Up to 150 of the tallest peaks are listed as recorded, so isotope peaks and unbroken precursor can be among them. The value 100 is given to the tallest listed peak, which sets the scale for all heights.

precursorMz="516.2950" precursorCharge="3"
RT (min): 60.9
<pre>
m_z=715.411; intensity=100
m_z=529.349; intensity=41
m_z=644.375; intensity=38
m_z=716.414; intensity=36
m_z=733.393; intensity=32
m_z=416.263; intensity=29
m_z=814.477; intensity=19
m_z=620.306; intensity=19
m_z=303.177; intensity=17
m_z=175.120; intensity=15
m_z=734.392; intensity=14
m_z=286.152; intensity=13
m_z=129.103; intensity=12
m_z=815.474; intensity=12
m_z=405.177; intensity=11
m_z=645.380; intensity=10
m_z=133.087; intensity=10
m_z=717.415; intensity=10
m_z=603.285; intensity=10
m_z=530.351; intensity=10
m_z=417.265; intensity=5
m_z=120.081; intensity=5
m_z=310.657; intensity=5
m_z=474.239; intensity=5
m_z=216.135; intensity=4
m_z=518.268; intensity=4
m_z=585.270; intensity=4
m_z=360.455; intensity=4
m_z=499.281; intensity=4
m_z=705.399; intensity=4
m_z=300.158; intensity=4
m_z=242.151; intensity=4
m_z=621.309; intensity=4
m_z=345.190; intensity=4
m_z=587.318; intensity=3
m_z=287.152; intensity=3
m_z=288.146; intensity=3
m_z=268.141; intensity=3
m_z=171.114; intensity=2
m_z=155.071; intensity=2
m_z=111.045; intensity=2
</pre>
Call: SKFEQLVADLIQR (very strong)
Elemental formula: C69H115N19O21
Precursor error: +7.5 ppm
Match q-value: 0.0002
Protein: Heat shock 70 kDa protein, mitochondrial (mhsp70, Q8I0H7)
Organism: Dictyostelium discoideum
Residues whose order the peaks leave open: S1-K2, F3-Q5
Peak labels: 175.120 (y(1)), 303.177 (y(2)), 416.263 (y(3)), 529.349 (y(4)), 644.375 (y(5)), 715.411 (y(6)), 814.477 (y(7)), 216.135 (b(2)), 620.306 (b(5)), 310.657 (b(5) 2+), 733.393 (b(6)), 286.152 (y(2)-NH3), 345.190 (b(3)-H2O), 474.239 (b(4)-H2O), 603.285 (b(5)-NH3), 705.399 (a(6)), 171.114 (internal VA), 242.151 (internal QL), 300.158 (internal ADL), 405.177 (internal FEQ), 120.081 (immonium F), 287.152 (y(2)-NH3 M+1), 417.265 (y(3) M+1), 530.351 (y(4) M+1), 621.309 (b(5) M+1), 645.380 (y(5) M+1), 716.414 (y(6) M+1), 717.415 (y(6) M+2), 734.392 (b(6) M+1), 815.474 (y(7) M+1)

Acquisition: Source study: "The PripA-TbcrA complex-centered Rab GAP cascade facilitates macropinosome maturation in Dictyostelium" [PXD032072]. The sample was obtained from Dictyostelium discoideum. The digestion used trypsin. Fragment spectra were generated by HCD and measured on Q Exactive.